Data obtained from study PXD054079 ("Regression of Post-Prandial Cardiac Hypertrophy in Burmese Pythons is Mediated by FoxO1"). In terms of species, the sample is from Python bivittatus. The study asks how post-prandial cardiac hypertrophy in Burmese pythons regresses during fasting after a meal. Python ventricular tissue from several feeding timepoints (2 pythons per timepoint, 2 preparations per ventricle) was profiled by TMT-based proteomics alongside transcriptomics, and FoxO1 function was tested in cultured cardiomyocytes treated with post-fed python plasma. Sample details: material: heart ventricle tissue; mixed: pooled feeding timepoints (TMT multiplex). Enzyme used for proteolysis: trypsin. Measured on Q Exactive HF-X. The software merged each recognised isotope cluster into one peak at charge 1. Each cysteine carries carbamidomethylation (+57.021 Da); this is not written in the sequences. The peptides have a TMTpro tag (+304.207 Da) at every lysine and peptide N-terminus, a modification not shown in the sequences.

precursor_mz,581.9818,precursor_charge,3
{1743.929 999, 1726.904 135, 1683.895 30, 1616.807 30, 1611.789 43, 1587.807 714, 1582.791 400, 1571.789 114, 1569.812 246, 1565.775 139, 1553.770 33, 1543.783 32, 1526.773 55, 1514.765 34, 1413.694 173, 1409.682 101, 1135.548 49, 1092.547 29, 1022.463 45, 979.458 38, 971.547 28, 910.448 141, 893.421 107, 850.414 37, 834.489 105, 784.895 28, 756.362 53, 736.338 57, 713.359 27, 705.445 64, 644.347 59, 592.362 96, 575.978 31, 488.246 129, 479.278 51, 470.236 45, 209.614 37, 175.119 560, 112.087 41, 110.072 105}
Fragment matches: 1743.929 = precursor, 175.119 = y1, 1569.812 = b11, 910.448 = y7, 488.246 = y4, 893.421 = y7-NH3, 110.072 = imm(H), 834.489 = b5, 592.362 = b3, 705.445 = b4, 644.347 = y5, 756.362 = y6-NH3, 479.278 = b2, 1135.548 = y9-NH3, 470.236 = y4-H2O, 1022.463 = y8-NH3, 112.087 = imm(R-NH3), 575.978 = precursor-H2O^3, 971.547 = b6
Interpretation: SSILEHERPTDR, 99%
Mods: only the fixed ones
Elemental formula: C67[13C]7H123N21[15N]2O25
Theoretical neutral mass: 1742.9236 Da
Taxon: Python bivittatus
Precursor neutral mass: 1742.924 Da